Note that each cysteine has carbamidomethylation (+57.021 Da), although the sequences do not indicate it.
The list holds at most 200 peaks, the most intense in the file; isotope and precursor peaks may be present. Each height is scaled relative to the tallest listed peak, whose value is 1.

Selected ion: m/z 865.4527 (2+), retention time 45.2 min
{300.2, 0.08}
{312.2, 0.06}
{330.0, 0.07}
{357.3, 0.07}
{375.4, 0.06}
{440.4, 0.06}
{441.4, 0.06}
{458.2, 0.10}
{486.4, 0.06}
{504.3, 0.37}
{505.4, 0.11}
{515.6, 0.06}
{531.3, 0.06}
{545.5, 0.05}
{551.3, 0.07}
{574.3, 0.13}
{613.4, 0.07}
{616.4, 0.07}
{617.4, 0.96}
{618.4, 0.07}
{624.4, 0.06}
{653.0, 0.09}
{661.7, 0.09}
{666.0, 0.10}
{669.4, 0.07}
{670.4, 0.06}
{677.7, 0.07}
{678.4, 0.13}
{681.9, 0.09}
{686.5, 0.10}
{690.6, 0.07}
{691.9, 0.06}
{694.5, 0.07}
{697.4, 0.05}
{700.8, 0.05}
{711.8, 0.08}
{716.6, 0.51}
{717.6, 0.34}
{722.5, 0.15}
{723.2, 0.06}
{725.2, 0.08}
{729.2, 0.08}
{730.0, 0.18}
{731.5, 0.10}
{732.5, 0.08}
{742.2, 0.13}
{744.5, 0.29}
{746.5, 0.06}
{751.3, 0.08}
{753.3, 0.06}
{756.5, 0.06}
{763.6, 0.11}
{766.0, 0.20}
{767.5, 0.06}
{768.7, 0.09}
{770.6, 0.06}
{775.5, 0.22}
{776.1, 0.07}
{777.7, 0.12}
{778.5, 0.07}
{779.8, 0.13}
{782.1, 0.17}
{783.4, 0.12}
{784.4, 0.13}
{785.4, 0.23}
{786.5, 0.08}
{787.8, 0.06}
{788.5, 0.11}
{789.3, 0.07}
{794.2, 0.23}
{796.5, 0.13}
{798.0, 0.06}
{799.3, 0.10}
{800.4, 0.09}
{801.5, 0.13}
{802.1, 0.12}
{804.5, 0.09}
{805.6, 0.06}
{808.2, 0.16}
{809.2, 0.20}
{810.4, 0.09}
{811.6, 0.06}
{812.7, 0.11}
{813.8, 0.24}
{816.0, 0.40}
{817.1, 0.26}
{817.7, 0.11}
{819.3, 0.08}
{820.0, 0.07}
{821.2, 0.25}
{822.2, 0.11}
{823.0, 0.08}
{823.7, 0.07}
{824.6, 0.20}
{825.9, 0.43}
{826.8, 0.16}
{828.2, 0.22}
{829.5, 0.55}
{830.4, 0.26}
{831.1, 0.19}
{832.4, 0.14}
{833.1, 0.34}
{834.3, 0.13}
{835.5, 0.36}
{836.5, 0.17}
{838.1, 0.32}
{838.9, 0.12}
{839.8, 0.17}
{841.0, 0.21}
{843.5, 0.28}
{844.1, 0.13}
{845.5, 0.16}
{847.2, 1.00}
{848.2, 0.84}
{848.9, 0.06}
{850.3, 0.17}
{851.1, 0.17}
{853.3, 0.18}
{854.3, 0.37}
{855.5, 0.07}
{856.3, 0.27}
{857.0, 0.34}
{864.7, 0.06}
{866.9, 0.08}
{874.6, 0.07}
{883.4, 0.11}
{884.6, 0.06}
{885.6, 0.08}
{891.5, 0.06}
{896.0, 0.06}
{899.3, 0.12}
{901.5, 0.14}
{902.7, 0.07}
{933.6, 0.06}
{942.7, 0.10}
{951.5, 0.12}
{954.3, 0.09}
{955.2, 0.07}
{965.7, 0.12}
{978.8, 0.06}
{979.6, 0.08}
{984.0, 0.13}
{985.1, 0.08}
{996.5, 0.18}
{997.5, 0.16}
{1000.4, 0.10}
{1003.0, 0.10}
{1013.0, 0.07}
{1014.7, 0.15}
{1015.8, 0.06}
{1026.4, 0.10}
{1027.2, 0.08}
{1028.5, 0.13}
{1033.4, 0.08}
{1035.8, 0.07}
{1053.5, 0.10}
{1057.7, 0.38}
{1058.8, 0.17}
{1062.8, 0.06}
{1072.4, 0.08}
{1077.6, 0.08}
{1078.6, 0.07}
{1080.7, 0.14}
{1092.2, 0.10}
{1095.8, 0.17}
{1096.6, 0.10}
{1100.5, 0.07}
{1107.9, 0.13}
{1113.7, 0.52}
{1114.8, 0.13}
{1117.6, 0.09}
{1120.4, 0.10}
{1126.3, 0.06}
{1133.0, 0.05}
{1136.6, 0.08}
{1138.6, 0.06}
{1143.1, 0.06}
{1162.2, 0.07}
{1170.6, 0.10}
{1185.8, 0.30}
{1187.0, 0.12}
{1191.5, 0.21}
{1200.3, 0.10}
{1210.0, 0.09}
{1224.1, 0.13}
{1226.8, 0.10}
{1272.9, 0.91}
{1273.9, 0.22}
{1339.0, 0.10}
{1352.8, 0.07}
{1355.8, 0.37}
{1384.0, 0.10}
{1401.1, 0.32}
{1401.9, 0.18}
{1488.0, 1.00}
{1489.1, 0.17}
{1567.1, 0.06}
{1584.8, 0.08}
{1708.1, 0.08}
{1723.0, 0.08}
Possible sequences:
* NQSQSQDILVLEEVK (prob. 0.99)
Formula: C73H124N20O28
Monoisotopic mass: 1728.8894 Da
Error: +0.8 ppm
Explained intensity: 30%
Cleavages seen: 11 of 14
Neutral mass: 1728.891 Da
Fragment assignments:
375.4  y3
504.3  y4
617.4  y5
716.6  y6
829.5  y7
942.7  y8
1057.7  y9
1185.8  y10
1272.9  y11
1401.1  y12
1488.0  y13
458.2  b4
545.5  b5
788.5  b7
901.5  b8
1014.7  b9
1113.7  b10
1226.8  b11
1355.8  b12
357.3  y3-18
486.4  y4-18
312.2  b3-18
440.4  b4-18
883.4  b8-18
996.5  b9-18
505.4  y4 M+1
618.4  y5 M+1
789.3  b7 M+1
830.4  y7 M+1
902.7  b8 M+1
1015.8  b9 M+1
1058.8  y9 M+1
1114.8  b10 M+1
1273.9  y11 M+1
1401.9  y12 M+1
1489.1  y13 M+1

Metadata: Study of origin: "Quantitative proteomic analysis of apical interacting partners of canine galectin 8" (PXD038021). Sampled organism(s): Canis lupus familiaris. Proteolysis: trypsin. Note that the data were acquired on LTQ Orbitrap Elite with CID fragmentation. Fragment masses are of low resolution, good to about 0.5 m/z.